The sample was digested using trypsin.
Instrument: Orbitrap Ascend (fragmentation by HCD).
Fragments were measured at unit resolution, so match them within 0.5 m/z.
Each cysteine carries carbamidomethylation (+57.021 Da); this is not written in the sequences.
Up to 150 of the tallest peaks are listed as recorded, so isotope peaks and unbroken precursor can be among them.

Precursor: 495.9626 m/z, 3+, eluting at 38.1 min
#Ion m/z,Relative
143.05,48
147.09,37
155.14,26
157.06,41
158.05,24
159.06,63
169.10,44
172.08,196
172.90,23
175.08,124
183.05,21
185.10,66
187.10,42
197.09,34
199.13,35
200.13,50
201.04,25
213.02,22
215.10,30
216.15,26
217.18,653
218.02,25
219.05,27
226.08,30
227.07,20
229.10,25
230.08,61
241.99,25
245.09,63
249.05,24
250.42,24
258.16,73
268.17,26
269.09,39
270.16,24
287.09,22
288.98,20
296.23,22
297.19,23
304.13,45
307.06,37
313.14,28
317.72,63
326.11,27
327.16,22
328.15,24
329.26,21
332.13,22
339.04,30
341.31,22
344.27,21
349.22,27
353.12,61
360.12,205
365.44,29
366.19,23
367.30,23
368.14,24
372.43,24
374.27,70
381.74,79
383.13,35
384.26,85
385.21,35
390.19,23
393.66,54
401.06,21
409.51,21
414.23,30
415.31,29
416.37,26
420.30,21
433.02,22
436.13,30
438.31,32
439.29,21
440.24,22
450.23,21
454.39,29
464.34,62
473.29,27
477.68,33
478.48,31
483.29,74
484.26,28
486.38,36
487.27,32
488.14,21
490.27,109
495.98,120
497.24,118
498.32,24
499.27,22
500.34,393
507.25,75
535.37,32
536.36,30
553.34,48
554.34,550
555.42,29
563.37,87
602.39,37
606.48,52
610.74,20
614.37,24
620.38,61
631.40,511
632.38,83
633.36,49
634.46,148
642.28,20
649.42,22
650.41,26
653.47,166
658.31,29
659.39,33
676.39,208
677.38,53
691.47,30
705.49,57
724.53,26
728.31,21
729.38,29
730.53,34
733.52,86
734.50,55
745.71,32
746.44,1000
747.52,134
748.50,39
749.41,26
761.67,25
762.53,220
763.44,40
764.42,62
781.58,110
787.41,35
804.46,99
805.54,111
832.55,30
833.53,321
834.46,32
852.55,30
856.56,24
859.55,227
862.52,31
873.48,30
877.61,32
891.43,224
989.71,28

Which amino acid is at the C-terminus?
It is arginine (R).

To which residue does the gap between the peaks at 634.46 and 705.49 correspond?
With a residue mass of 71.04, alanine (A) matches the gap of 71.03.

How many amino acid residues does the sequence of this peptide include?
It contains 15 residues.

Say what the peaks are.
y3 = 384.26 | y5 = 554.34 | y6 = 653.47 | y7 = 724.53 | y8 = 781.58 | y9 = 852.55 | b2 = 268.17 | b4 = 464.34 | b5 = 563.37 | b6 = 634.46 | b7 = 705.49 | b8 = 762.53 | b9 = 833.53 | b11 = 989.71 | parent-H2O+++ = 490.27 | y5 isotope = 555.42 | b8 isotope = 763.44 | b9 isotope = 834.46

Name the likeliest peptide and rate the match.
TR[Label:13C(6)15N(4)]PVVAAGAVGLAQR[Label:13C(6)15N(4)] - 0.99

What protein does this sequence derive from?
Medium-chain specific acyl-CoA dehydrogenase, mitochondrial (ACADM, P11310), residues 280 to 294.

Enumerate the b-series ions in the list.
b2, b4, b5, b6, b7, b8, b9 and b11.

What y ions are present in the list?
y3, y5, y6, y7, y8 and y9.